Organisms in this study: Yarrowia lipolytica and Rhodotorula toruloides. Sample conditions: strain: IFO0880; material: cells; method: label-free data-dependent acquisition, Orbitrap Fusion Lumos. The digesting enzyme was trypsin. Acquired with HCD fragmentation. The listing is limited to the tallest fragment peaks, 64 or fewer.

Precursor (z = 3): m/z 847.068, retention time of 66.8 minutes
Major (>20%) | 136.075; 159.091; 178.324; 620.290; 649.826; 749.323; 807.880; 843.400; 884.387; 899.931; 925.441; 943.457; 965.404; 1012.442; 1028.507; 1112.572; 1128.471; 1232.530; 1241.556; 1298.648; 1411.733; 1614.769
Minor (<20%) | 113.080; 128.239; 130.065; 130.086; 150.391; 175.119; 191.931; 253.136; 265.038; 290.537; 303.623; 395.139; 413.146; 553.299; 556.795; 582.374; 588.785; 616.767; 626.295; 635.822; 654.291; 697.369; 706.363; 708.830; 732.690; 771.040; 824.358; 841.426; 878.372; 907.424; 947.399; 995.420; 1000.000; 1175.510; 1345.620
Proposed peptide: C(nem)PSAGLSLAPTALGYQGQEEEHR
ID confidence: 99%
Runners-up: nothing close
Protein match: BY PROTMAP: gi|472588286|gb|EMS25758.1| nucleoporin Pom152 [Rhodosporidium toruloides NP11] gi|647396073|emb|CDR38095.1| RHTO0S03e03422g1_1 [Rhodosporidium toruloides] (FGENESH: predicted gene_8.175, A0A0K3CFG7)
Protein's organism: Rhodotorula toruloides
Measured neutral mass: 2538.182 Da
Marked peaks: 136.075 Y immonium; 175.119 y1; 395.139 b3-H2O; 413.146 b3; 616.767 y10 2+; 626.295 a6; 654.291 b6; 708.830 y12 2+; 807.880 y14 2+; 843.400 y15 2+; 884.387 y7; 899.931 y16 2+; 907.424 b9-H2O; 925.441 b9; 943.457 y17 2+; 995.420 y8-NH3; 1000.000 y18 2+; 1012.442 y8; 1028.507 y19 2+; 1175.510 y9; 1232.530 y10; 1345.620 y11; 1614.769 y14